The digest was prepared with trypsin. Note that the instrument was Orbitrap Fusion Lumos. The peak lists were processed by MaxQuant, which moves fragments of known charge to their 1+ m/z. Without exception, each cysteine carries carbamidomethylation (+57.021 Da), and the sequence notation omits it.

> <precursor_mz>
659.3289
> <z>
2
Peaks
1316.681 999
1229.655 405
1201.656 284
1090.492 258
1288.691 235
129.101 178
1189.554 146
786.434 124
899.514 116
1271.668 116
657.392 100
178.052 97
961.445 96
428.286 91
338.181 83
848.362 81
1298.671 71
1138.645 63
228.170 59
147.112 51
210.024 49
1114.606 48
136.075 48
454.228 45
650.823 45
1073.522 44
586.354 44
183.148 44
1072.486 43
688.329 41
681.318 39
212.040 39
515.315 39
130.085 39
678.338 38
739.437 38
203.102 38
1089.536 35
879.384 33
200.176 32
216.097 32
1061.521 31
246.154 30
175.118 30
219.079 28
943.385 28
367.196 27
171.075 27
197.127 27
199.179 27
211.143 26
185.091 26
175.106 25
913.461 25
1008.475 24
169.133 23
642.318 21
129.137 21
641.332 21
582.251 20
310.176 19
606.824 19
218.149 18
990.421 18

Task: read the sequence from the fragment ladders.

In neutral form, the 2+ precursor at m/z 659.3289 has a mass of 1316.643 Da.

Stepping through the y ions from the C-terminus, beginning from water plus a proton (19.018):
y1 147.112: +128.094 = K
y2 310.176: +163.064 = Y
y3 367.196: +57.020 = G
y4 454.228: +87.032 = S
y6 688.329: +234.101 = a gap, perhaps A + Y, or F + S, or H + P
y7 848.362: +160.033 = C(+57.02)
y8 961.445: +113.083 = L/I
y9 1090.492: +129.047 = E
y10 1189.554: +99.062 = V
From the last y ion to the whole peptide (MH+): 128.10 = K

The b-ion series, read from the N-terminus, with a start of 1.007 (one proton):
b2 228.170: +227.163 = a gap, perhaps K + V
b? 1008.475: +780.305 = an unread stretch
From the last b ion up to MH+ less water: 291.16 = a gap, perhaps K + Y

The steps fix KVELC<gap 234.101>SGYK, where a mass stands for residues that they leave open. L = Leu or Ile.

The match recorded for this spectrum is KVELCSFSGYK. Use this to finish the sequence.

234.101: SF, 234.100 by calculation
The whole peptide comes to 1316.643 Da, against 1316.643 measured.

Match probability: 99%
Fragment ions: y1-H2O = 129.101; y1-NH3 = 130.085; imm(Y) = 136.075; y1 = 147.112; a2 = 200.176; b2-NH3 = 211.143; b2 = 228.170; y2 = 310.176; y3 = 367.196; y4 = 454.228; precursor-NH3 2+ = 650.823; y6 = 688.329; y7 = 848.362; y8 = 961.445; b9 = 1008.475; y9-H2O = 1072.486; y9 = 1090.492; y10 = 1189.554